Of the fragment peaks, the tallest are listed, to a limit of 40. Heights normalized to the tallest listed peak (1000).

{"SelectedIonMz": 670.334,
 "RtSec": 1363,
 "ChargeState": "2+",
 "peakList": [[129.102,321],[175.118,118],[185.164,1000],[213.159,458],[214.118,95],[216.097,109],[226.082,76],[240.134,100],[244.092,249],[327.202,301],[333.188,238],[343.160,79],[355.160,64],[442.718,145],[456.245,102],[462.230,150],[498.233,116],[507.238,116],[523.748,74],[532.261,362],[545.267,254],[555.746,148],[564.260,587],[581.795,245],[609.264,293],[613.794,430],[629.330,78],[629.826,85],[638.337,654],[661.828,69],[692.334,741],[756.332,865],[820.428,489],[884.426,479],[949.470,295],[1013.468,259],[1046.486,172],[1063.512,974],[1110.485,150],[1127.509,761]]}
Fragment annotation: y1 at 175.118; a2 at 185.164; b2 at 213.159; internal-VN at 214.118; internal-NE-CO at 216.097; internal-NE-H2O at 226.082; internal-NE at 244.092; b3 at 327.202; y3 at 333.188; internal-VNE at 343.160; y7++ at 442.718; b4 at 456.245; y4 at 462.230; y8-H2O++ at 498.233; y8++ at 507.238; b9-H2O++ at 523.748; y9-CH4SO++ at 532.261; y5-CH4SO at 545.267; y9-NH3++ at 555.746; y9++ at 564.260; y10-CH4SO++ at 581.795; y5 at 609.264; y10++ at 613.794; parent-CH4SO++ at 638.337; parent-NH3++ at 661.828; y6-CH4SO at 692.334; y6 at 756.332; y7-CH4SO at 820.428; y7 at 884.426; y8-CH4SO at 949.470; y8 at 1013.468; b9-H2O at 1046.486; y9-CH4SO at 1063.512; y9-NH3 at 1110.485; y9 at 1127.509
Best match: IVNEKFM(ox)EGTR 99%
Mods: oxidation on M7 | Molecular formula: C57H94N16O19S | Bonds covered: 9 of 10 | Protein: SusC-like TonB-dependent receptor (Fjoh_4814, A5FAF5) | Position in protein: 664-674 | Protein's organism: Flavobacterium johnsoniae | Order taken from the database: G9-T10

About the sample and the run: The origin of the sample is Flavobacterium johnsoniae UW101. Sample details: strain: UW101; extract: SDS-PAGE gel bands, trypsin digest. Protein cleavage by trypsin. The peptides were measured on Orbitrap Fusion Lumos.